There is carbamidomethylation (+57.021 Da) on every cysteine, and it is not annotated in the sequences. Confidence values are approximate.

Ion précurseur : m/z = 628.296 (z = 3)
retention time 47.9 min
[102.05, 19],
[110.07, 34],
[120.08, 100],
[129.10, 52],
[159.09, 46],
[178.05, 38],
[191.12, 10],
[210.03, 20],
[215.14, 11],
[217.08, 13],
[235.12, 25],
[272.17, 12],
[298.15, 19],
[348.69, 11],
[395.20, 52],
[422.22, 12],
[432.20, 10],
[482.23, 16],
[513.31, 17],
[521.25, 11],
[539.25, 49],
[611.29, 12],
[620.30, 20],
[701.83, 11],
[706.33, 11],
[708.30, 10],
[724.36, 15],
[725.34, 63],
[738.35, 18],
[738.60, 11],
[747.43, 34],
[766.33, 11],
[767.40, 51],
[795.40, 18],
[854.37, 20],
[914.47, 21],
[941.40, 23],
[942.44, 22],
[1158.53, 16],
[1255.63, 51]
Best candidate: HKEDTLAFSEWGSPHAA
Confidence: secure, 98%
Monoisotopic mass: 1881.8646 Da
Matched intensity: 60%
Backbone bonds with an ion: 10 of 16
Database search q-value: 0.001
Source protein: Pancreatic polypeptide prohormone (PPY, P01298)
Position in protein: 69-85
Taxon: Homo sapiens
Matched peaks: 102.05 immonium E, 110.07 immonium H, 120.08 immonium F, 159.09 immonium W, 215.14 int. TL, 217.08 int. DT, 235.12 int. PH, 298.15 y3, 395.20 b3, 482.23 y5, 521.25 y6-H2O, 539.25 y6, 611.29 b5, 724.36 b6, 725.34 y7, 767.40 a7, 795.40 b7, 854.37 y8, 941.40 y9, 1158.53 b10

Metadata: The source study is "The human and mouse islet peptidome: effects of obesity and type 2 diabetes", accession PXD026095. Organisms in this study: Homo sapiens and Mus musculus. No protease digestion was performed before the peptides were measured. These spectra were measured on Q Exactive.